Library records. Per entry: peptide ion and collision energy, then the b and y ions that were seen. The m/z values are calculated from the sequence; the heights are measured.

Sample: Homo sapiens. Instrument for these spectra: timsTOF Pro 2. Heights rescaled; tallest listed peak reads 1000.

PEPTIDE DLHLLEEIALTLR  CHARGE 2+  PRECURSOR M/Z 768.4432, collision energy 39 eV
```
> 366.18|1000 [b(3)]
> 389.25|107 [y(3)]
> 479.26|760 [b(4)]
> 502.33|206 [y(4)]
> 573.37|240 [y(5)]
> 592.35|107 [b(5)]
> 686.46|403 [y(6)]
> 721.39|219 [b(6)]
> 815.50|180 [y(7)]
> 944.54|601 [y(8)]
> 963.51|240 [b(8)]
> 1034.55|64 [b(9)]
> 1057.63|451 [y(9)]
> 1147.64|90 [b(10)]
> 1170.71|236 [y(10)]
```

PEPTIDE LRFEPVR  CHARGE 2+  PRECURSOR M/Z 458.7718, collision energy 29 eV
```
> 270.19|215 [b(2)]
> 371.24|304 [y(3)]
> 417.26|215 [b(3)]
> 500.28|351 [y(4)]
> 546.30|906 [b(4)]
> 643.36|278 [b(5)]
> 647.35|1000 [y(5)]
> 742.42|188 [b(6)]
```

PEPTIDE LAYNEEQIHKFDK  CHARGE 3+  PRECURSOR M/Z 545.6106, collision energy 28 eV
```
> 262.14|260 [y(2)]
> 409.21|702 [y(3)]
> 458.26|510 [y(7)²⁺]
> 522.78|510 [y(8)²⁺]
> 537.30|385 [y(4)]
> 587.30|442 [y(9)²⁺]
> 591.28|250 [b(5)]
> 644.32|606 [y(10)²⁺]
> 674.36|414 [y(5)]
> 725.85|106 [y(11)²⁺]
> 761.37|1000 [y(12)²⁺]
> 787.45|106 [y(6)]
> 1044.55|461 [y(8)]
> 1173.59|125 [y(9)]
> 1287.63|298 [y(10)]
```

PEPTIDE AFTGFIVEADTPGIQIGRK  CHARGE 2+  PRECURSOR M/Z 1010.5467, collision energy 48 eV
```
> 303.21|129 [y(2)]
> 320.16|282 [b(3)]
> 360.24|294 [y(3)]
> 377.18|353 [b(4)]
> 473.32|917 [y(4)]
> 524.25|1000 [b(5)]
> 601.38|635 [y(5)]
> 637.33|118 [b(6)]
> 736.40|153 [b(7)]
> 868.54|612 [y(8)]
> 936.48|259 [b(9)]
> 969.58|177 [y(9)]
> 1051.51|259 [b(10)]
> 1084.61|424 [y(10)]
> 1152.56|129 [b(11)]
> 1155.65|271 [y(11)]
> 1284.69|435 [y(12)]
> 1383.76|447 [y(13)]
> 1419.72|129 [b(14)]
> 1496.84|518 [y(14)]
```

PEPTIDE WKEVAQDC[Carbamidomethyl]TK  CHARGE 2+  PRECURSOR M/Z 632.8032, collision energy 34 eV
```
> 248.16|67 [y(2)]
> 315.18|406 [b(2)]
> 408.19|861 [y(3)]
> 444.22|758 [b(3)]
> 523.22|436 [y(4)]
> 543.29|158 [b(4)]
> 614.33|297 [b(5)]
> 651.28|345 [y(5)]
> 722.31|1000 [y(6)]
> 742.39|133 [b(6)]
> 821.38|394 [y(7)]
> 950.42|739 [y(8)]
> 1078.52|127 [y(9)]
```

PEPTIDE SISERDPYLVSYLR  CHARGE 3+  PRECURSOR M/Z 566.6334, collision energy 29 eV
```
> 451.27|120 [y(3)]
> 474.72|370 [b(8)²⁺]
> 538.30|815 [y(4)]
> 637.37|250 [y(5)]
> 641.35|239 [y(10)²⁺]
> 688.33|511 [b(6)]
> 749.39|1000 [y(12)²⁺]
> 750.45|380 [y(6)]
> 785.38|413 [b(7)]
> 948.44|457 [b(8)]
> 1010.57|109 [y(8)]
> 1061.53|228 [b(9)]
```

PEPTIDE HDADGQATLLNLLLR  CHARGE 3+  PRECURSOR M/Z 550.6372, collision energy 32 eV
```
> 253.09|158 [b(2)]
> 288.20|145 [y(2)]
> 312.62|150 [b(6)²⁺]
> 324.13|108 [b(3)]
> 401.29|155 [y(3)]
> 439.16|577 [b(4)]
> 496.18|298 [b(5)]
> 514.37|206 [y(4)]
> 624.24|408 [b(6)]
> 625.31|55 [b(12)²⁺]
> 628.41|1000 [y(5)]
> 695.27|233 [b(7)]
> 741.50|418 [y(6)]
> 796.32|93 [b(8)]
> 854.58|158 [y(7)]
> 909.41|80 [b(9)]
> 955.63|120 [y(8)]
> 1022.49|85 [b(10)]
> 1026.67|95 [y(9)]
> 1136.53|63 [b(11)]
```

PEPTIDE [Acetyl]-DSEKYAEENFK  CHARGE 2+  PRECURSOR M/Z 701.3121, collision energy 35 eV
```
> 294.18|477 [y(2)]
> 408.22|932 [y(3)]
> 502.21|932 [b(4)]
> 537.27|1000 [y(4)]
> 865.36|705 [b(7)]
> 994.40|125 [b(8)]
> 1108.44|330 [b(9)]
> 1255.51|602 [b(10)]
```

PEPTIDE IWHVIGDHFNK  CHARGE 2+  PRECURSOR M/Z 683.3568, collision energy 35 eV
```
> 300.17|328 [b(2)]
> 437.23|1000 [b(3)]
> 545.28|687 [y(4)]
> 821.43|672 [b(7)]
> 830.42|612 [y(7)]
> 929.48|522 [y(8)]
> 1066.54|597 [y(9)]
> 1219.60|179 [b(10)]
> 1252.62|209 [y(10)]
```

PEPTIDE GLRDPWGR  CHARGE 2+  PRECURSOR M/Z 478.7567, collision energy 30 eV
```
> 327.21|324 [b(3)]
> 418.22|199 [y(3)]
> 442.24|656 [b(4)]
> 515.27|1000 [y(4)]
> 539.29|102 [b(5)]
> 630.30|273 [y(5)]
> 725.37|117 [b(6)]
```